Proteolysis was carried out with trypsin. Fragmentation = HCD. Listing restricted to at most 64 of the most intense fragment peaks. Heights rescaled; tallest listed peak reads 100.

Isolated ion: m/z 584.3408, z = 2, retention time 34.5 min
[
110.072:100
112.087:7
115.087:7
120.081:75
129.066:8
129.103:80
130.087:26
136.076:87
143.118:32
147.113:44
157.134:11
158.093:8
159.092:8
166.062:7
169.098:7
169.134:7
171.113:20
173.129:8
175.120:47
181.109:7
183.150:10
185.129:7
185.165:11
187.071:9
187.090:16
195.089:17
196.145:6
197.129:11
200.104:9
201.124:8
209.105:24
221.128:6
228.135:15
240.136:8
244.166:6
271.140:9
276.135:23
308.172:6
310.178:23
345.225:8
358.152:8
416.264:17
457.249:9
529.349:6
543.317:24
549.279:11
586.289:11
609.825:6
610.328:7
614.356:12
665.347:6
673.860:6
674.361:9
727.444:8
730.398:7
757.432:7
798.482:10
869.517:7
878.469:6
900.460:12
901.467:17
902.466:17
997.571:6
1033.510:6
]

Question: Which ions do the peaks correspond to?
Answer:
147.113  y1 +K
543.317  y5
614.356  y6 +A
727.444  y7 +L
798.482  y8 +A
869.517  y9 +A
997.571  y11 +GA
171.113  b2 +VA
228.135  b3 +G
129.103  y1-H2O
130.087  y1-NH3
143.118  a2

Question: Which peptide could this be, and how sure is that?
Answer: VAGAAALAPAIDK (confidence 0.99)

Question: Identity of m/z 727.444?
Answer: The ion at m/z 727.444 is y7, corresponding to the last 7 residues (LAPAIDK), charge 1+.

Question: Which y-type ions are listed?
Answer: y1, y5, y6, y7, y8, y9 and y11.

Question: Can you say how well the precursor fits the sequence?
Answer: Using the theoretical m/z of 584.3402, one obtains an error of +1.0 ppm.

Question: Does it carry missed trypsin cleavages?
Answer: Zero.